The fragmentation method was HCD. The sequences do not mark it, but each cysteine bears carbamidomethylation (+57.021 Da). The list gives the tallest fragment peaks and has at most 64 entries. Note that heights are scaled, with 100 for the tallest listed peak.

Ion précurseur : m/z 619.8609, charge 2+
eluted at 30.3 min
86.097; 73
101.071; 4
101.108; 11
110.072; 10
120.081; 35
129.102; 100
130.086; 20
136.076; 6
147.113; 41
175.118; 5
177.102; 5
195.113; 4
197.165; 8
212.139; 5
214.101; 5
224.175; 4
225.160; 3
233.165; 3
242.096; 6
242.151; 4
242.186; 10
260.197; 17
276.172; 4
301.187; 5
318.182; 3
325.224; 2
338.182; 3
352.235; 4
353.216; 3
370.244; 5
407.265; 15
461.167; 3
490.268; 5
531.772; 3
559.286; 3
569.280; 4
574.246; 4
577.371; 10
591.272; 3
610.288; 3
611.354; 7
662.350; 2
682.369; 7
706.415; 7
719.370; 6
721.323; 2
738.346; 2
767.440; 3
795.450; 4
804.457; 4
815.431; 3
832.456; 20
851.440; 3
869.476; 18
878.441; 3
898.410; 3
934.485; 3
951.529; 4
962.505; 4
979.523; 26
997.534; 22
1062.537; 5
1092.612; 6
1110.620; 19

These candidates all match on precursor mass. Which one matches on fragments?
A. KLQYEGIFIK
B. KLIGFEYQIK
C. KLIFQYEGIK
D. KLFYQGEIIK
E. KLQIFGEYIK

(A)

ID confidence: high, 99%
Interpreted peaks: 86.097 [immonium L/I] | 101.071 [immonium Q] | 101.108 [a1] | 120.081 [immonium F] | 129.102 [y1-H2O] | 130.086 [y1-NH3] | 136.076 [immonium Y] | 147.113 [y1] | 224.175 [b2-H2O] | 225.160 [b2-NH3] | 242.151 [internal-LQ] | 242.186 [b2] | 260.197 [y2] | 318.182 [internal-GIF] | 352.235 [b3-H2O] | 353.216 [b3-NH3] | 370.244 [b3] | 407.265 [y3] | 490.268 [b8++] | 577.371 [y5] | 662.350 [b5] | 706.415 [y6] | 719.370 [b6] | 804.457 [a7] | 815.431 [b7-NH3] | 832.456 [b7] | 869.476 [y7] | 951.529 [a8] | 962.505 [b8-NH3] | 979.523 [b8] | 997.534 [y8] | 1092.612 [b9] | 1110.620 [y9]